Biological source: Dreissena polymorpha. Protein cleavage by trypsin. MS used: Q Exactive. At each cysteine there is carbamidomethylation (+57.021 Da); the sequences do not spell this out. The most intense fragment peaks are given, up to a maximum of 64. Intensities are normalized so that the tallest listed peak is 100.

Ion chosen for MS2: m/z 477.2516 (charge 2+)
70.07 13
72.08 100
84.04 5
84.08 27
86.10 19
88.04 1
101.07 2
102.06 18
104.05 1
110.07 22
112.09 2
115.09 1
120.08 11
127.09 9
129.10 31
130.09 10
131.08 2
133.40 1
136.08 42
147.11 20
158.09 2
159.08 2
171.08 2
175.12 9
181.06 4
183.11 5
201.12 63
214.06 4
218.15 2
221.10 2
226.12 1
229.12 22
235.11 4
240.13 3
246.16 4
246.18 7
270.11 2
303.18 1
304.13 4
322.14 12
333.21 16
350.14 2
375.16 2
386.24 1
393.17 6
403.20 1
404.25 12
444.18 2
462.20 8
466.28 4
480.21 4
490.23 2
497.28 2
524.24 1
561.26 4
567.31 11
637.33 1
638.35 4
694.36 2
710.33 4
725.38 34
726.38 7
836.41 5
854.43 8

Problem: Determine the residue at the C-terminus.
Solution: Lysine, written K.

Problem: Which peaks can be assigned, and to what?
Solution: 72.08 Imm-V; 84.04 Imm-E-H2O; 84.08 Imm-K-NH3; 102.06 Imm-E; 129.10 y1-H2O; 130.09 y1-NH3; 131.08 int. SA-CO; 136.08 Imm-Y; 147.11 y1; 159.08 int. SA; 201.12 a2; 229.12 b2; 235.11 int. AY; 246.18 y2; 304.13 int. SAY-H2O; 322.14 int. SAY; 333.21 y3; 386.24 y4-H2O; 393.17 int. SAYA; 404.25 y4; 567.31 y5; 638.35 y6; 725.38 y7; 836.41 y8-H2O; 854.43 y8

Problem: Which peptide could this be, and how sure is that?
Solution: {"VESAYASVK": "high"}

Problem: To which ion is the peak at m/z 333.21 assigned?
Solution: The peak at m/z 333.21 is y3: the last 3 residues (SVK), charge 1+.

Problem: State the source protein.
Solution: Tumor protein D54 (DPMN_069809, A0A9D3Z1V7), residues 169 to 177.

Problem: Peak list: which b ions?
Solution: b2.

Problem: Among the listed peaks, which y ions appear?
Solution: y1, y2, y3, y4, y5, y6, y7 and y8.